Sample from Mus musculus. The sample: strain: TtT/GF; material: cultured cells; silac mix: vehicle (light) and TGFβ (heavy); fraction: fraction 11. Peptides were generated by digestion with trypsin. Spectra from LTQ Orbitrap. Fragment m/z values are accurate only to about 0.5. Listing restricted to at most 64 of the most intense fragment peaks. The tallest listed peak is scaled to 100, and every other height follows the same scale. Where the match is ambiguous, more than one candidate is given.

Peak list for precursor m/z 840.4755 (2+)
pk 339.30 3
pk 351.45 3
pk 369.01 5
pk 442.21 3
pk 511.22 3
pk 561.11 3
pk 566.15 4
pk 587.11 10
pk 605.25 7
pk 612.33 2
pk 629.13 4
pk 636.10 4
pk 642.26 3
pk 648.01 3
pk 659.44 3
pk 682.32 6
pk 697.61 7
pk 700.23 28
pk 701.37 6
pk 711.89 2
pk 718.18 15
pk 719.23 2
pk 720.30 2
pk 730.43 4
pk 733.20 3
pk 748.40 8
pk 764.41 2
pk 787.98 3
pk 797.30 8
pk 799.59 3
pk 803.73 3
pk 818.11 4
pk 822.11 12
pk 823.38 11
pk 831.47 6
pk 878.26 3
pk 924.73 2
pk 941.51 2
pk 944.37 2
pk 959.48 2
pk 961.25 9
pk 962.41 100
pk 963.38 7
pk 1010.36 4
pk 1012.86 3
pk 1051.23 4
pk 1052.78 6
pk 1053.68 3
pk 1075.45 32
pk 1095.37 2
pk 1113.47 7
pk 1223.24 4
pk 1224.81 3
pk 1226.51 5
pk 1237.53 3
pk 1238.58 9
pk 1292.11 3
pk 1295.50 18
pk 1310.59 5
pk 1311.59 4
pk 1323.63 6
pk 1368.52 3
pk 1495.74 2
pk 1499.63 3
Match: IATVGYLPTQQDVLR(+6)
Est. probability: 0.99
Theoretical neutral mass: 1678.9349 Da; Matched intensity: 61%; Cleavages seen: 8 of 14; Protein match: Guanine nucleotide-binding protein subunit alpha-11 (Gna11, P21278); Residues: 167-181; Protein's organism: Mus musculus
Peak assignments:
y8+ 962.41
y9+ 1075.45
b7-H2O+ 700.23
y11+ 1295.50
b7+ 718.18
b6-H2O+ 587.11
y10+ 1238.58
b8-H2O+ 797.30
y13++ 748.40
y8+ isotope 963.38
b6+ 605.25
precursor-H2O++ 831.47
b7-H2O+ isotope 701.37
y5+ 636.10
b13-H2O+ 1368.52
b5+ 442.21
b14+ 1499.63
y13+ 1495.74
y8-H2O+ 944.37
b7+ isotope 719.23
y6+ 764.41